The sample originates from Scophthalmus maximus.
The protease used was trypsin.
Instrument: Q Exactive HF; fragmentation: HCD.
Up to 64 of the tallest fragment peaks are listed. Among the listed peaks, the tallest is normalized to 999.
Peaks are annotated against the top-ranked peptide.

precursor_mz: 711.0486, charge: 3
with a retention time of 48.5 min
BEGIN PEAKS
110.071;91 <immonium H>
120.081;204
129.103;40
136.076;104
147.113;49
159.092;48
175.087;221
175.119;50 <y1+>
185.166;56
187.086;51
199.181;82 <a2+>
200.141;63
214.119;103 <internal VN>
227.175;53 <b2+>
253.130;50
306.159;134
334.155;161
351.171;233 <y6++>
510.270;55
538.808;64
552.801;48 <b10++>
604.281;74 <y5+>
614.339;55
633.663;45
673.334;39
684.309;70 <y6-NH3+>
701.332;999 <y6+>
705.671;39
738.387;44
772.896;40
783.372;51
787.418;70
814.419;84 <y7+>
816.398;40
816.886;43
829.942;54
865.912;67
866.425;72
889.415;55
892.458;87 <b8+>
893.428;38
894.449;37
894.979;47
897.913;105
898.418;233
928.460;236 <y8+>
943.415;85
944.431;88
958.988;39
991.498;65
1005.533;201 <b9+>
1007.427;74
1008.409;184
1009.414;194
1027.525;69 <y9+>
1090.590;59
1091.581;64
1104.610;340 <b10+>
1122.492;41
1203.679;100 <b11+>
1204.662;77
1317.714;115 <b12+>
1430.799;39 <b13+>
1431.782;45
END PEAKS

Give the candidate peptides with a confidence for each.
LINEGHIDLVVNLPNNNSR
Confidence: 99%
Could also be: none found